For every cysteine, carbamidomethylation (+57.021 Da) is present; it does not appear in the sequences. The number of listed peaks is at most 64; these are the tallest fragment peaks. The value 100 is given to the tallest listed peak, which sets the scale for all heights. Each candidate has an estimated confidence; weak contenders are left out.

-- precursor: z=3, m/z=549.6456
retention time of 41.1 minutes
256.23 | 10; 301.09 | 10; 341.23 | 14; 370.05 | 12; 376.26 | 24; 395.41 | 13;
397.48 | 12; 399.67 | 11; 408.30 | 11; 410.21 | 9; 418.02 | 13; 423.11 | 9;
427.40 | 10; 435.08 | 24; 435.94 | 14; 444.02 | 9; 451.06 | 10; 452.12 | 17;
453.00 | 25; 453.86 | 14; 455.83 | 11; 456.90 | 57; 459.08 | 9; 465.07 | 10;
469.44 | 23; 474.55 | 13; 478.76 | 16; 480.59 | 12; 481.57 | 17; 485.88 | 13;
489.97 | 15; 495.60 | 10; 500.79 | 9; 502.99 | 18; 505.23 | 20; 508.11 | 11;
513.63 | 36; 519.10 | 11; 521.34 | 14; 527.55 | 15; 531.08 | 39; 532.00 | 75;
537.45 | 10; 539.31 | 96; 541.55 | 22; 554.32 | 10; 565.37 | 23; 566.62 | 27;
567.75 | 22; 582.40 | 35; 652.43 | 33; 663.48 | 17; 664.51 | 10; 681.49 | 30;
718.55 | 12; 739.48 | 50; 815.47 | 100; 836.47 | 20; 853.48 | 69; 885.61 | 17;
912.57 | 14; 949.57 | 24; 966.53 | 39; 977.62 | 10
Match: QLLNIVINSLYSNR (99%)
Monoisotopic mass: 1645.9152 Da | Share of listed intensity explained: 32% | Cleavages seen: 7 of 13 | Measured neutral mass: 1645.915 Da | Order not shown by the fragments: Q1-I5, S12-R14
Peaks accounted for:
256.23 | 10 (unassigned); 301.09 | 10 (unassigned); 341.23 | 14 (unassigned); 370.05 | 12 (unassigned); 376.26 | 24 (y3); 395.41 | 13 (unassigned);
397.48 | 12 (unassigned); 399.67 | 11 (unassigned); 408.30 | 11 (unassigned); 410.21 | 9 (unassigned); 418.02 | 13 (unassigned); 423.11 | 9 (unassigned);
427.40 | 10 (y7^2); 435.08 | 24 (unassigned); 435.94 | 14 (unassigned); 444.02 | 9 (unassigned); 451.06 | 10 (unassigned); 452.12 | 17 (unassigned);
453.00 | 25 (unassigned); 453.86 | 14 (unassigned); 455.83 | 11 (unassigned); 456.90 | 57 (unassigned); 459.08 | 9 (unassigned); 465.07 | 10 (unassigned);
469.44 | 23 (unassigned); 474.55 | 13 (unassigned); 478.76 | 16 (unassigned); 480.59 | 12 (unassigned); 481.57 | 17 (unassigned); 485.88 | 13 (unassigned);
489.97 | 15 (unassigned); 495.60 | 10 (unassigned); 500.79 | 9 (unassigned); 502.99 | 18 (unassigned); 505.23 | 20 (unassigned); 508.11 | 11 (unassigned);
513.63 | 36 (unassigned); 519.10 | 11 (unassigned); 521.34 | 14 (y4-H2O); 527.55 | 15 (unassigned); 531.08 | 39 (unassigned); 532.00 | 75 (unassigned);
537.45 | 10 (unassigned); 539.31 | 96 (y4); 541.55 | 22 (unassigned); 554.32 | 10 (unassigned); 565.37 | 23 (b5-NH3); 566.62 | 27 (unassigned);
567.75 | 22 (unassigned); 582.40 | 35 (b5); 652.43 | 33 (y5); 663.48 | 17 (b6-H2O); 664.51 | 10 (unassigned); 681.49 | 30 (b6);
718.55 | 12 (unassigned); 739.48 | 50 (y6); 815.47 | 100 (unassigned); 836.47 | 20 (unassigned); 853.48 | 69 (y7); 885.61 | 17 (unassigned);
912.57 | 14 (unassigned); 949.57 | 24 (unassigned); 966.53 | 39 (y8); 977.62 | 10 (b9-H2O)

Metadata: The sample: run type: fraction series; organism: Candidatus Nanohaloarchaeum antarcticus with Halorubrum lacusprofundi (enrichment co-culture); material: cells (whole cell protein extract); extract: SDS-PAGE gel slice, in-gel trypsin digest; fraction: gel slice 52-95 kDa. Protease for the digest: trypsin. Which instrument? Orbitrap Fusion Lumos. Fragment tolerance: 0.5 m/z.